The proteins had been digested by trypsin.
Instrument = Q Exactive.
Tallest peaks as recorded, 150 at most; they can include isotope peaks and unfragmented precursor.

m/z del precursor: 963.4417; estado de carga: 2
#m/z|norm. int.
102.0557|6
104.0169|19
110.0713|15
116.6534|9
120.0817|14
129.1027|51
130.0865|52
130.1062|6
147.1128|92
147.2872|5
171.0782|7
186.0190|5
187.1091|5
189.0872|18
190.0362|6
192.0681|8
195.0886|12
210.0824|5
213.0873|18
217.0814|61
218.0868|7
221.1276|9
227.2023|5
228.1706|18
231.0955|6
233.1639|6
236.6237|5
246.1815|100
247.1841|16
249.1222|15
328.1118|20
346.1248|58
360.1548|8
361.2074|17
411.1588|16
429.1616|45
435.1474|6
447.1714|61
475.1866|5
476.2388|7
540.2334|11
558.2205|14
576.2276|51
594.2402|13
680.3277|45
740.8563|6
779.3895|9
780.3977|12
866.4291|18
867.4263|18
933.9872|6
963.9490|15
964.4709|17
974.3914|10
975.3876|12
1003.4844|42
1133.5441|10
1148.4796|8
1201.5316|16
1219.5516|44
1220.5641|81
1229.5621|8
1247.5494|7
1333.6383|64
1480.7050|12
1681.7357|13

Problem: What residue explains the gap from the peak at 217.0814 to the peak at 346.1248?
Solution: The interval measures 129.0434 and matches glutamate (E), residue mass 129.0426.

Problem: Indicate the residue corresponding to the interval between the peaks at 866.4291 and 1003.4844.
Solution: The observed gap, 137.0553, agrees with the residue mass of histidine (H), 137.0589.

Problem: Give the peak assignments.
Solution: y1 = 147.1128, y2 = 246.1815, y3 = 361.2074, y4 = 476.2388, y6 = 680.3277, y7 = 779.3895, y8 = 866.4291, y9 = 1003.4844, y11 = 1219.5516, b2 = 217.0814, b3 = 346.1248, b4 = 447.1714, b5 = 594.2402, y1-H2O = 129.1027, y1-NH3 = 130.0865, y2-H2O = 228.1706, b3-H2O = 328.1118, b4-H2O = 429.1616, b5-H2O = 576.2276, a2 = 189.0872, int SV = 187.1091, int ET-H2O = 213.0873, int TF-CO = 221.1276, int ET = 231.0955, int TF = 249.1222, int GFDD = 435.1474, imm. E = 102.0557, imm. H = 110.0713, imm. F = 120.0817, y1-H2O M+1 = 130.1062, b2 M+1 = 218.0868, y2 M+1 = 247.1841, y8 M+1 = 867.4263

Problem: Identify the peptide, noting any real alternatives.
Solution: TDETFISEHSVGFDDVK, probability 0.99

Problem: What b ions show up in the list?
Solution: b2, b3, b4 and b5.

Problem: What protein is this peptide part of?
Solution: Probable oxidoreductase YyaE (yyaE, P37519), residues 233 to 249.